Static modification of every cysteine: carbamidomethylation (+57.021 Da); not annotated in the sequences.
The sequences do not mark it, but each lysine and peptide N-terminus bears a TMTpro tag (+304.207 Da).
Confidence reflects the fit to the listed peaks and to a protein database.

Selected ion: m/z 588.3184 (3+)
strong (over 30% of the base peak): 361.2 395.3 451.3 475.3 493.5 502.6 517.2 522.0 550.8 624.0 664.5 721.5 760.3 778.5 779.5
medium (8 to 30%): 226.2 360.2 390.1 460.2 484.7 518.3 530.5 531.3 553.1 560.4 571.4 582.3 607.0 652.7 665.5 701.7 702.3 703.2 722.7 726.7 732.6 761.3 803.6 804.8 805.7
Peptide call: FVIGGPQGDAGVT(+27.99)GR
Probability correct: 85%
Modifications: formylation on T13
Mass error: -0.0 ppm
Explained intensity: 55%
Backbone bonds with an ion: 9 of 14
From protein: S-adenosylmethionine synthase isoform type-1 (Mat1a, Q91X83)
Observed mass: 1761.933 Da
Matched peaks: 361.2 -> y3; 460.2 -> y4; 493.5 -> y10^2 or b7-18^2; 502.6 -> b7^2; 517.2 -> y5; 522.0 -> y11^2 or b8-18^2; 582.3 -> parent-18^3; 607.0 -> y13^2; 624.0 -> b10^2; 652.7 -> b11^2; 664.5 -> b3; 665.5 -> b3+i; 703.2 -> y7; 721.5 -> b4; 722.7 -> b4+i; 760.3 -> y8; 778.5 -> b5; 779.5 -> b5+i

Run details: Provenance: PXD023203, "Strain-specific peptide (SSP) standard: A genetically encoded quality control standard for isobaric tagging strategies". Derived from Mus musculus. A TMTpro 16-plex reference sample built from liver proteomes of eight genetically divergent mouse strains serves as a standard to measure reporter-ion interference, using peptides carrying strain-specific missense variants. The same mixed standard was injected in triplicate with three acquisition methods (high-resolution MS2, SPS-MS3, real-time-search MS3), each with and without FAIMS ion mobility. Sample conditions: material: liver; mixed channels: liver from 8 mouse strains (129S1/SvImJ, A/J, C57BL/6J, CAST/EiJ, NOD/ShiLtJ, NZO/HlLtJ, PWK/PhJ, WSB/EiJ). Digestion: trypsin. Recorded with CID fragmentation (instrument: Orbitrap Eclipse). The fragment scans are low resolution (about ±0.5 m/z).